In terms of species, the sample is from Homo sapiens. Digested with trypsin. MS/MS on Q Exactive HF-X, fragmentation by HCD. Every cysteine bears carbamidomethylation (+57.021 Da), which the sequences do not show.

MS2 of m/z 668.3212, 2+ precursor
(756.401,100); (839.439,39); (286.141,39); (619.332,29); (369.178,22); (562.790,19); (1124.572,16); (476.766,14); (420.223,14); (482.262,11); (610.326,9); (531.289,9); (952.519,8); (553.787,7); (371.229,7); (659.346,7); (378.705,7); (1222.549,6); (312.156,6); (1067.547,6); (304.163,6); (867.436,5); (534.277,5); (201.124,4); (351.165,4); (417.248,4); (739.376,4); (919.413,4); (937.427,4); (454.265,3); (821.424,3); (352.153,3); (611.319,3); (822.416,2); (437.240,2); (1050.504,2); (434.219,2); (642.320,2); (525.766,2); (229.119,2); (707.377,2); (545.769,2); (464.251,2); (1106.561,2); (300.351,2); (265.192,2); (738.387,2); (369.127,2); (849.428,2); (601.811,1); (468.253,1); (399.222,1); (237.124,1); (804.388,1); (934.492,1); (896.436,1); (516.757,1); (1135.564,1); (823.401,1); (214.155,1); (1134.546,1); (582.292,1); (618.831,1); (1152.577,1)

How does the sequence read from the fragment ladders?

The precursor appears at m/z 668.3212 with charge 2+; its neutral mass is 1334.628 Da.

The y ions, taken from the C-terminus, build up from water plus a proton (19.018):
y2 304.163: +285.145 = perhaps E + R, or V + W (order unknown)
y3 417.248: +113.085 = L/I
y4 531.289: +114.041 = N
y5 659.346: +128.057 = Q
y6 756.401: +97.055 = P
y7 937.427: +181.026 = T(+79.97)
y8 1050.504: +113.077 = L/I
y10 1222.549: +172.045 = perhaps D + G (order unknown)
From the last y ion to the intact peptide (MH+): 113.09 = L/I

b-ion ladder, read starting at the N-terminus, from a single proton (1.007):
b(n) 286.141: +285.134 = perhaps E + R, or V + W (order unknown)
b(n) 399.222: +113.081 = L/I

These singly charged ions give only part of the sequence: L<172.045>LT(+79.97)PQNL<285.145>. I and L are not distinguished.

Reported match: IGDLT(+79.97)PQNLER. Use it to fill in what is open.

GD weighs 172.048, for the gap of 172.045.
ER weighs 285.144, for the gap of 285.145.
Its calculated mass is 1334.623 Da, and the precursor gives 1334.628.

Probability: 0.99
Marked peaks: 201.12 int(DL-CO) | 229.12 int(DL) | 286.14 b3 | 304.16 y2 | 371.23 a4 | 378.71 y6^2 | 399.22 b4 | 417.25 y3 | 420.22 y7-H3PO4^2 | 476.77 y8-H3PO4^2 | 482.26 b5-H3PO4 | 516.76 y8-H2O^2 | 531.29 y4 | 534.28 y9-H3PO4^2 | 562.79 y10-H3PO4^2 | 582.29 int(PQNLE) | 619.33 precursor-H3PO4^2 | 642.32 y5-NH3 | 659.35 y5 | 707.38 b7-H3PO4 | 738.39 y6-H2O | 739.38 y6-NH3 | 756.40 y6 | 821.42 b8-H3PO4 | 839.44 y7-H3PO4 | 919.41 y7-H2O | 934.49 b9-H3PO4 | 937.43 y7 | 952.52 y8-H3PO4 | 1050.50 y8 | 1067.55 y9-H3PO4 | 1124.57 y10-H3PO4 | 1222.55 y10